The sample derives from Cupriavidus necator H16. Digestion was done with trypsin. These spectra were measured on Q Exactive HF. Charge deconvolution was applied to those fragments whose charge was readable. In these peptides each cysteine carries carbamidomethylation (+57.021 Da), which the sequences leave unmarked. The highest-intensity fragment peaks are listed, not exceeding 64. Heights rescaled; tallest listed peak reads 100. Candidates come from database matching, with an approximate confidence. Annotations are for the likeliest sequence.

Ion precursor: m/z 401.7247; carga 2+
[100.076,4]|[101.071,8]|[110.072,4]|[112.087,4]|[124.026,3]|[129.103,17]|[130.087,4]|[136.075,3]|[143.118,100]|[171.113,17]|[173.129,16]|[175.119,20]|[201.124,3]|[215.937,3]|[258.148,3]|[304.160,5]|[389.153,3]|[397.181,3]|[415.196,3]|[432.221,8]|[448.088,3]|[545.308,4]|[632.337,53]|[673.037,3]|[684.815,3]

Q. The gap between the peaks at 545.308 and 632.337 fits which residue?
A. The two peaks differ by 87.029; this matches serine (S), residue mass 87.032.

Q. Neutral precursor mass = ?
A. Multiplying (m/z − 1.00728) by 2 gives a neutral mass of 801.435 Da.

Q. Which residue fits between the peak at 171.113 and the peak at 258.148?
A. The gap comes to 87.035. The residue that fits is serine (S), residue mass 87.032.

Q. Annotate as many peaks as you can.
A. [(175.119, "y1 +R"), (304.160, "y2 +E"), (432.221, "y3 +Q"), (545.308, "y4 +L"), (632.337, "y5 +S"), (171.113, "b2 +AV"), (258.148, "b3 +S"), (415.196, "y3-NH3"), (143.118, "a2"), (173.129, "internal-SL-CO"), (201.124, "internal-SL"), (101.071, "immonium Q"), (112.087, "immonium R-NH3")]

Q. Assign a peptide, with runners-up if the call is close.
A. AVSLQER (very high)